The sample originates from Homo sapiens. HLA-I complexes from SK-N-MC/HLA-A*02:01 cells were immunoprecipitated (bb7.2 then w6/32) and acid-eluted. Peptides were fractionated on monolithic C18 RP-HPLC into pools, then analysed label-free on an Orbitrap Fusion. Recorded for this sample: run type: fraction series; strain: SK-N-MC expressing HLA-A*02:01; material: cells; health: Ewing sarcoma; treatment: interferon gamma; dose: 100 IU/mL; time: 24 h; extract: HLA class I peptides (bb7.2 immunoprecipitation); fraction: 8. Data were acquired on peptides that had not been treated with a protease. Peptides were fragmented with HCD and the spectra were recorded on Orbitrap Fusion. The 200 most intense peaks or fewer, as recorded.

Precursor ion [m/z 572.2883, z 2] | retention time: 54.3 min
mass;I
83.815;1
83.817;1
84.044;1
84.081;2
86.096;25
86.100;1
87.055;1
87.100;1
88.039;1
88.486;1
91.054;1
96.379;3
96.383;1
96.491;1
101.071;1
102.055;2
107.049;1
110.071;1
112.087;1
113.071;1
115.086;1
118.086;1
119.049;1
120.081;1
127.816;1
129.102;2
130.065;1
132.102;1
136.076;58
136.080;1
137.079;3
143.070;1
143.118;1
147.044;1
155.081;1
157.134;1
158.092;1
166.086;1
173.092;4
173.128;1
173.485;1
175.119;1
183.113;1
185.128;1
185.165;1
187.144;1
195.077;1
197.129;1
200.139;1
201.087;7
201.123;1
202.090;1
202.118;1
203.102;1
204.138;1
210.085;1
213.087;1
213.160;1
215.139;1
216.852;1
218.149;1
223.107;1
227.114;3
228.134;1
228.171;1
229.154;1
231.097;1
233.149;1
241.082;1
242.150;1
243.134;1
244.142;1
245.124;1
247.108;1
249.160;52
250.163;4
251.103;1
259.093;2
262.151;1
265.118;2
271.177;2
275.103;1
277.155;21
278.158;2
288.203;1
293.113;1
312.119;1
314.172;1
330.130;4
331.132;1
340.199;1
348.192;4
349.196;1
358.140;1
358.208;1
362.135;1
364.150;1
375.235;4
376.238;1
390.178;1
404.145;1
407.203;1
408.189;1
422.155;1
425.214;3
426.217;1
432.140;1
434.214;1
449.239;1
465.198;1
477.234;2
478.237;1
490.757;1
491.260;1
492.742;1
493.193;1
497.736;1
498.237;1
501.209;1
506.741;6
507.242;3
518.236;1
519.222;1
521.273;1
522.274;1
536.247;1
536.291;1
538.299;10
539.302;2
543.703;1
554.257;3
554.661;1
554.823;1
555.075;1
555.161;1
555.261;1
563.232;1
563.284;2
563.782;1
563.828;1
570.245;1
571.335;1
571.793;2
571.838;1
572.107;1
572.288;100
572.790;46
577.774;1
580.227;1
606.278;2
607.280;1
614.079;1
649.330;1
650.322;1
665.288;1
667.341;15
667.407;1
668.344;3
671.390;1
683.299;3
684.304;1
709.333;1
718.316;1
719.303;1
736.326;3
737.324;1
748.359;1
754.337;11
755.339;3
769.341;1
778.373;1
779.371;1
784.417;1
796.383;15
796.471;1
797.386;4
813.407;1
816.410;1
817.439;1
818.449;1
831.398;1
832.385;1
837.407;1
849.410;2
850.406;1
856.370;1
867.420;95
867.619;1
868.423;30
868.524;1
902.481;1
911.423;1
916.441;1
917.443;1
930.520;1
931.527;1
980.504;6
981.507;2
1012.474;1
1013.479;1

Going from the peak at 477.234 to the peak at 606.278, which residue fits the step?
Gap of 129.044 observed, consistent with residue mass 129.043 for glutamate (E).

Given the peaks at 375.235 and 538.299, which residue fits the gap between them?
They sit 163.064 apart, and that matches tyrosine (Y) (residue mass 163.063).

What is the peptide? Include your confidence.
YIAEEYSRL (99%)

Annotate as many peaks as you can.
ion	m/z
precursor 2+	572.288
y7	867.420
Imm-Y	136.076
a2	249.160
precursor 2+ iso1	572.790
y7 iso1	868.423
Imm-L/I	86.096
b2	277.155
y5	667.341
y6	796.383
y4	538.299
internal AE	201.087
b8 2+	506.741
y8	980.504
b3	348.192
y6 iso1	797.386
internal AEE	330.130
a2 iso1	250.163
internal AE-CO	173.092
y3	375.235
y5 iso1	668.344
b8 2+ iso1	507.242
Imm-Y iso1	137.079
precursor-H2O 2+	563.284
y7-H2O	849.410
b4	477.234
b5	606.278
Imm-E	102.055
y8 iso1	981.507
b2 iso1	278.158
y2-NH3	271.177
y4 iso1	539.302
internal EY-CO	265.118
internal EE	259.093
Imm-E-H2O	84.044
y2	288.203
y6-H2O	778.373
internal EYSR	536.247
b8	1012.474
internal IA	185.128
Imm-L/I iso1	87.100
internal IA-CO	157.134
y1	132.102
precursor-H2O 2+ iso1	563.782
y7 2+	434.214
y3-NH3	358.208
internal YS	251.103
y5-H2O	649.330
Imm-R-NH3	112.087
y6-NH3 2+	390.178
internal EY	293.113
y7-H2O iso1	850.406
internal AEEY	493.193
internal YSR	407.203
internal EY-H2O	275.103
b6	769.341
b8-H2O 2+	497.736
y6-H2O iso1	779.371
y4-NH3	521.273
internal EE-CO	231.097
b8 iso1	1013.479
internal YS-CO	223.107
y8 2+	490.757
internal EE-H2O	241.082
internal EEY-H2O	404.145
internal IAE	314.172
internal AEE iso1	331.132
b4 iso1	478.237
internal EEY	422.155
b5 iso1	607.280
y3 iso1	376.238
b3 iso1	349.196
b7	856.370
b8-H2O 2+ iso1	498.237
a4	449.239
y8 2+ iso1	491.260
internal SR	244.142
internal AEE-H2O	312.119
y4-NH3 iso1	522.274
internal AE iso1	202.090